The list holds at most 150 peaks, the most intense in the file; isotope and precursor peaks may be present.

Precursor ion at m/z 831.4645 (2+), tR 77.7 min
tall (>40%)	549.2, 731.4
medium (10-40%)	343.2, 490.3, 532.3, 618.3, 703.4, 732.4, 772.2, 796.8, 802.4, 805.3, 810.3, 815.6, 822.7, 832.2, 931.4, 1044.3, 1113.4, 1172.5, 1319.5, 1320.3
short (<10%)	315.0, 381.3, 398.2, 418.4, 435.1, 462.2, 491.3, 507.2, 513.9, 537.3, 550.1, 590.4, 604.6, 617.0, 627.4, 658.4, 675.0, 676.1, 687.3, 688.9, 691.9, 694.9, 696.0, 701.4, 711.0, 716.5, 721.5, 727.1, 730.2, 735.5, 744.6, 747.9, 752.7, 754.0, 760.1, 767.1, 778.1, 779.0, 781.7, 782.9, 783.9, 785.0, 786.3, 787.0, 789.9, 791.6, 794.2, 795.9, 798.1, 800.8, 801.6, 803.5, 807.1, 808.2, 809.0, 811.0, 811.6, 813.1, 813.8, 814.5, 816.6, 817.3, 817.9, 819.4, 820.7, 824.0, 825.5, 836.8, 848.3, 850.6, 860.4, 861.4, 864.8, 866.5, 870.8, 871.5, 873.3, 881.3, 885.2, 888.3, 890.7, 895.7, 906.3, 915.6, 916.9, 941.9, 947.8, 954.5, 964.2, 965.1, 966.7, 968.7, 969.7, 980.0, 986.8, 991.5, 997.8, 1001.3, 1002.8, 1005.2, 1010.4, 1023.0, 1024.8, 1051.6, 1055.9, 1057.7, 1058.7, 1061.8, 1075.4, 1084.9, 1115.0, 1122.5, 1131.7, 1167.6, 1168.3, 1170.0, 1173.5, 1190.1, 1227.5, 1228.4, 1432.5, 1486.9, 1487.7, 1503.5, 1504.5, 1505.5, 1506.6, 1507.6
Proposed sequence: [+229.1629]-LFQIVPGENPYR, 99%
Molecular formula: C75[13C]4H121N18[15N]O20
Monoisotopic mass: 1660.9140 Da
Taxon: Mus musculus
Observed mass: 1660.914 Da
Order not fixed by the main ion series: V5-E8, P10-Y11
Interpreted peaks: [(343.2, "b1"), (435.1, "y3"), (462.2, "a2"), (490.3, "b2"), (491.3, "b2 13C"), (549.2, "y4"), (550.1, "y4 13C"), (618.3, "b3"), (703.4, "a4"), (731.4, "b4"), (732.4, "b4 13C"), (802.4, "a5"), (822.7, "parent-H2O++"), (931.4, "y8"), (1044.3, "y9"), (1113.4, "b8"), (1172.5, "y10"), (1173.5, "y10 13C"), (1227.5, "b9"), (1228.4, "b9 13C"), (1319.5, "y11"), (1487.7, "b11")]

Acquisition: Sample from Mus musculus. Proteolytic enzyme: trypsin. The experiment used CID for fragmentation. Fragment masses are of low resolution, good to about 0.5 m/z.